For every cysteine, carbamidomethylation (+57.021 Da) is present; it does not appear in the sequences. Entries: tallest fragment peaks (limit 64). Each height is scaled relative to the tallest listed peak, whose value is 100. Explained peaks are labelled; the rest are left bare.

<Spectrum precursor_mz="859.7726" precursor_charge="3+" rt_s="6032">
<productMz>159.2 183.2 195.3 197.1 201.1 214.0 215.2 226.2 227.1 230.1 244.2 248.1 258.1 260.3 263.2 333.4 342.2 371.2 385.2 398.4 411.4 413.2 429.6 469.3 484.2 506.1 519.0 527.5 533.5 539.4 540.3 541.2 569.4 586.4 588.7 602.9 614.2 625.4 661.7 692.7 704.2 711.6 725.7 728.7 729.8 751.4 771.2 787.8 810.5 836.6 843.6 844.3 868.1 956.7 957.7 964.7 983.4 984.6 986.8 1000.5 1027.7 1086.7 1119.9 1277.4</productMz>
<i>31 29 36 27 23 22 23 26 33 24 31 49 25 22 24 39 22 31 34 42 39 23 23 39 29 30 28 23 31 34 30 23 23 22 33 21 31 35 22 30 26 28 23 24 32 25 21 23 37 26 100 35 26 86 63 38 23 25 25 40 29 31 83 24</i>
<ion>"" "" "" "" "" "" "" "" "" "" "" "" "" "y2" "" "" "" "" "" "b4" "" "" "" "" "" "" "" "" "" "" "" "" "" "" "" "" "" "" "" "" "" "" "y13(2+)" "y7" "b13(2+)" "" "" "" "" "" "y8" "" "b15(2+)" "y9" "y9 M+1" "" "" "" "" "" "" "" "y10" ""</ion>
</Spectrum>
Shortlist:
#1 LGLNSEEQKEDTNYLDGIQGLLK (strong)
Formula: C111H181N29O41
Error: -0.4 ppm
Residues whose order the peaks leave open: L1-N4, S5-E10, D11-N13, G17-L21, L22-K23

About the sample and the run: Cleavage enzyme: trypsin. MS/MS fragmentation: HCD. MS2 resolution: low (0.5 m/z tolerance).